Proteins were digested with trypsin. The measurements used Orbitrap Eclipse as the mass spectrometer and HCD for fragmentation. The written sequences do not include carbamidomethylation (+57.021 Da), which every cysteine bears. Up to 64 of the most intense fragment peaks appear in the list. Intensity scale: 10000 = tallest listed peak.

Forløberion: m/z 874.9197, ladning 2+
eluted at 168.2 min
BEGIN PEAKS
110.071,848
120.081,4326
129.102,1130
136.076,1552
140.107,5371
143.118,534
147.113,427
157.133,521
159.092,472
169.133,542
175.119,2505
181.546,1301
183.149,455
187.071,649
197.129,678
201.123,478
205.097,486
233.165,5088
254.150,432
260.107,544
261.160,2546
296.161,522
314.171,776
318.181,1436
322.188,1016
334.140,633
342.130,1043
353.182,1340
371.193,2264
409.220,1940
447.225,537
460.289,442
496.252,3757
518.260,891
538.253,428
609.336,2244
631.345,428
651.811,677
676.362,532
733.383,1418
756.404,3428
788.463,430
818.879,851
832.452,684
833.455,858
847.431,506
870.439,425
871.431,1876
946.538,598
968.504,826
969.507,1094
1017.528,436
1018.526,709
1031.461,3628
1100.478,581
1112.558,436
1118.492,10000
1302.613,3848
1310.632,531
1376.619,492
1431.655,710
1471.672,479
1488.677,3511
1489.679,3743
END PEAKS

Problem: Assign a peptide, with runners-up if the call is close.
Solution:
1. LFGEK[Propionyl]SCDFLSSFR	0.90

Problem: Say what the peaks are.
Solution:
ion	m/z
y9+	1118.492
a2+	233.165
imm(F)	120.081
y10+	1302.613
y4+	496.252
y12+ isotope	1489.679
y8+	1031.461
y12+	1488.677
y6+	756.404
b2+	261.160
y1+	175.119
internal-GEK[Propionyl]	371.193
y5+	609.336
y3+	409.220
y7+	871.431
b3+	318.181
internal-GEK[Propionyl]-H2O	353.182
y2+	322.188
internal-FGEK[Propionyl]	518.260
internal-EK[Propionyl]	314.171
y11+	1431.655
y10++	651.811
internal-GE	187.071
internal-FGE	334.140
y9-H2O+	1100.478
b4+	447.225
internal-EK[Propionyl]-H2O	296.161
internal-FG	205.097
internal-LS	201.123
b5+	631.345